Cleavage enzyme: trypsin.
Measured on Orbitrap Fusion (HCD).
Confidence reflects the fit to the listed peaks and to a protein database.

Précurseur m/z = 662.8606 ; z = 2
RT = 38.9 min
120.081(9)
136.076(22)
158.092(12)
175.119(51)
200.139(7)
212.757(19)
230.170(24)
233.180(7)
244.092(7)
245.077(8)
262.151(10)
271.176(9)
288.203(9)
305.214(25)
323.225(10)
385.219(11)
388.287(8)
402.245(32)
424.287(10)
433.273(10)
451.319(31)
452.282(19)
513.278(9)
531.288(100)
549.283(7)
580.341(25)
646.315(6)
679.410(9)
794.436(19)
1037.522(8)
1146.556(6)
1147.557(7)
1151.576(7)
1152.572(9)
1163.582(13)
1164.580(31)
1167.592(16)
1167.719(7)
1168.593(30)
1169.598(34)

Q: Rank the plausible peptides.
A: [+304.2071]-FQVDENIR
Certainty: secure
Other contenders: none

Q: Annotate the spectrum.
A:
531.29: y4
175.12: y1
402.25: y3
305.21: tag ion
580.34: b2
794.44: b4
452.28: b1
158.09: y1-NH3
385.22: y3-NH3
424.29: a1
288.20: y2
679.41: b3
271.18: y2-NH3
513.28: y4-H2O
120.08: immonium F
1037.52: b6
245.08: int(DE)
244.09: int(EN)
646.32: y5

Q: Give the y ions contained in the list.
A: y1, y2, y3, y4 and y5.

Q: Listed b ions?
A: b1, b2, b3, b4 and b6.